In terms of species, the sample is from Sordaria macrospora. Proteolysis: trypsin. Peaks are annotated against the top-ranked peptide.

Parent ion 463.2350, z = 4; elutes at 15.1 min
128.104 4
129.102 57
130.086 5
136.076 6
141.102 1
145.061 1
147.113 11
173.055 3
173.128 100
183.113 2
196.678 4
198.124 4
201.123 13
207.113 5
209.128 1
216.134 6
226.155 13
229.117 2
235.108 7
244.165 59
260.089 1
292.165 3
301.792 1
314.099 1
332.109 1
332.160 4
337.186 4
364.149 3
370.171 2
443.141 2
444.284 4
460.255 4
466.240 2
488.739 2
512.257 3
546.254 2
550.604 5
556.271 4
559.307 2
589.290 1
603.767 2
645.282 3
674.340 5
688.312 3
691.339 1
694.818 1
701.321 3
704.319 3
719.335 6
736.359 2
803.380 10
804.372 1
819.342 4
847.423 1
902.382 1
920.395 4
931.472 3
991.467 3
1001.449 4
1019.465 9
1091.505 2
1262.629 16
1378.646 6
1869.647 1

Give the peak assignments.
147.113: y1 +K, 244.165: y2 +P, 444.284: y4 +TV, 559.307: y5 +D, 674.340: y6 +D, 803.380: y7 +E, 931.472: y8 +K, 466.240: y8 2+, 1262.629: y11 +PAY, 512.257: y14 3+ +GSK, 550.604: y15 3+ +D, 201.123: b2 +SL, 129.102: y1-H2O, 130.086: y1-NH3, 226.155: y2-H2O, 183.113: b2-H2O, 694.818: b13-H2O 2+, 173.128: a2, 145.061: int GS, 173.055: int DG, 198.124: int SK-H2O, 207.113: int AY-CO, 216.134: int SK, 229.117: int LD, 235.108: int AY, 260.089: int DGS, 292.165: int YK, 314.099: int DDT-H2O, 332.109: int DDT, 332.160: int PAY, 460.255: int KPAY, 704.319: int PAYKED, 136.076: imm Y

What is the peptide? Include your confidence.
SLDGSKPAYKEDDTVPK [99%]

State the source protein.
Glucose-6-phosphate 1-dehydrogenase (SMACR_04606, A0A8S8ZYY3), residues 297 to 313.

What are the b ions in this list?
b2.

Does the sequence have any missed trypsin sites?
Yes: after K10 (1 in all).